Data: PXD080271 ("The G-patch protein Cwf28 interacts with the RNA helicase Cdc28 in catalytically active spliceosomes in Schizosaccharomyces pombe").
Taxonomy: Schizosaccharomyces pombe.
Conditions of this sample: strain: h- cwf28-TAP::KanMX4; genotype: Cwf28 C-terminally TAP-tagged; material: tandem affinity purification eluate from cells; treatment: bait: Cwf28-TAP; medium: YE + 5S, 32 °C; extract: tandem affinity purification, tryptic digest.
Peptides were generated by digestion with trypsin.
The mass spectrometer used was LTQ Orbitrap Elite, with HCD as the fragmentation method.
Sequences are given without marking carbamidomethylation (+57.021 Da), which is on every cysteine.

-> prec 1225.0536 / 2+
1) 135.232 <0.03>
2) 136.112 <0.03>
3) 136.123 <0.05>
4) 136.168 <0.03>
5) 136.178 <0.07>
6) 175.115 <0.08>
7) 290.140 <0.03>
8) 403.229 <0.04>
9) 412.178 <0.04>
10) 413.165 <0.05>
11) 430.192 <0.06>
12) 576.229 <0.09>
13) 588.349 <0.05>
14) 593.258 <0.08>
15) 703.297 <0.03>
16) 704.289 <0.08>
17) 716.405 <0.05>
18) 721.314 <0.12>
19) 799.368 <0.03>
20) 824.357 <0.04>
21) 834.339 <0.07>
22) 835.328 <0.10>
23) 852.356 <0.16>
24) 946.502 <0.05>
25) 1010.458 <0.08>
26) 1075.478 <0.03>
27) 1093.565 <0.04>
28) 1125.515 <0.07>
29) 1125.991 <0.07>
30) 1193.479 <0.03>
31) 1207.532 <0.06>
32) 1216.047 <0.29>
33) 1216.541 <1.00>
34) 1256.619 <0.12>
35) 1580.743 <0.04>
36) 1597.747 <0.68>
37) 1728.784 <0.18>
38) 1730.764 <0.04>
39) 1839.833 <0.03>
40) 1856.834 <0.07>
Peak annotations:
y2: 290.140
y3: 403.229
y5: 588.349
y6: 716.405
y8: 946.502
y9: 1093.565
y10: 1256.619
y13: 1597.747
y13^2: 799.368
y14: 1728.784
y15: 1856.834
y16^2: 1010.458
y18^2: 1125.515
b4: 430.192
b5: 593.258
b6: 721.314
b7: 852.356
b10: 1193.479
y13-17: 1580.743
y15-17: 1839.833
b4-18: 412.178
b4-17: 413.165
b5-17: 576.229
b6-18: 703.297
b6-17: 704.289
b7-18: 834.339
b7-17: 835.328
a7: 824.357
p-18^2: 1216.047
p-17^2: 1216.541
Putative IDs:
- QATEYQMPEDYFTEQGKLDR	firm, 99%
Mods: none; Molecular formula: C106H157N27O38S; Calculated monoisotopic mass: 2448.0904 Da; Precursor error: +0.9 ppm; Matched intensity: 88%; Bonds covered: 12 of 19